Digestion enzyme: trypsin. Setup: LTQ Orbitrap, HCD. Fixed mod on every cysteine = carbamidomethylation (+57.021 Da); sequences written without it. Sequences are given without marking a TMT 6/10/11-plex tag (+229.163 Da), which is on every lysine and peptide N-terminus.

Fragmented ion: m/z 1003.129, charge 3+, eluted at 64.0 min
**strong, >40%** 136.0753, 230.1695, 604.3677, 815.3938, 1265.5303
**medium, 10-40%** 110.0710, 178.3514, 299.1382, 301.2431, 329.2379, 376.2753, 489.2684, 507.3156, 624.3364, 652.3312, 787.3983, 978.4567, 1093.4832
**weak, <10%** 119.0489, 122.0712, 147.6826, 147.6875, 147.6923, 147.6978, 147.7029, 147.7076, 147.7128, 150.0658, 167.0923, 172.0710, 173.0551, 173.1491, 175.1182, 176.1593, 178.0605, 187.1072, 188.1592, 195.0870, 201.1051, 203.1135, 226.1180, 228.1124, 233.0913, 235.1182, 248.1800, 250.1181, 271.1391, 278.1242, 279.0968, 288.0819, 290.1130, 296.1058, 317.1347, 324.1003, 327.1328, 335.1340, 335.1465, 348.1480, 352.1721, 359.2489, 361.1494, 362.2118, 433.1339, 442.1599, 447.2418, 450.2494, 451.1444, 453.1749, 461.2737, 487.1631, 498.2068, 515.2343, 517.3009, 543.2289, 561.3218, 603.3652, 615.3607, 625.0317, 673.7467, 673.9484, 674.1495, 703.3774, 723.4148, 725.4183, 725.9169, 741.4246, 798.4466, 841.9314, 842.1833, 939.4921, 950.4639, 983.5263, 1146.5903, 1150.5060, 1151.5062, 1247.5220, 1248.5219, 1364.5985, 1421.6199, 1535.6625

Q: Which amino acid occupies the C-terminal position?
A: The residue is lysine (K).

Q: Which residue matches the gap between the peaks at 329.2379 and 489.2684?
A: Taking the difference yields 160.0305, in agreement with cysteine (C) with carbamidomethylation, residue mass 160.0306.

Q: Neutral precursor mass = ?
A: 3006.365 Da, i.e. (m/z − 1.00728) × 3.

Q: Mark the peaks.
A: 376.2753 (y1), 507.3156 (y2), 604.3677 (y3), 741.4246 (y4), 798.4466 (y5), 983.5263 (y7), 1146.5903 (y8), 329.2379 (b1), 489.2684 (b2), 652.3312 (b3), 815.3938 (b4), 978.4567 (b5), 1093.4832 (b6), 1150.5060 (b7), 1265.5303 (b8), 1364.5985 (b9), 1421.6199 (b10), 1535.6625 (b11), 359.2489 (y1-NH3), 723.4148 (y4-H2O), 1247.5220 (b8-H2O), 301.2431 (a1), 461.2737 (a2), 624.3364 (a3), 787.3983 (a4), 950.4639 (a5), 167.0923 (int(GH-CO)), 172.0710 (int(GN)), 173.0551 (int(DG)), 195.0870 (int(GH)), 235.1182 (int(HP)), 271.1391 (int(VGN)), 279.0968 (int(YD)), 288.0819 (int(DGD)), 296.1058 (int(CY-CO)), 299.1382 (int(YY-CO)), 324.1003 (int(CY)), 327.1328 (int(YY)), 335.1340 (int(GNY)), 442.1599 (int(YYD)), 451.1444 (int(YDGD)), 487.1631 (int(CYY)), 110.0710 (imm H), 136.0753 (imm Y), 230.1695 (cleaved tag), 1151.5062 (b7 iso1), 1248.5219 (b8-H2O iso1)

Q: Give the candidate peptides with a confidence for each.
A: VCYYYDGDVGNYYYGQGHPMK
Chance of being right: 99%

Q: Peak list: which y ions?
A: y1, y2, y3, y4, y5, y7 and y8.

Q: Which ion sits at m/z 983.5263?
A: That's y7 at m/z 983.5263, in other words the last 7 residues (GQGHPMK), charge 1+.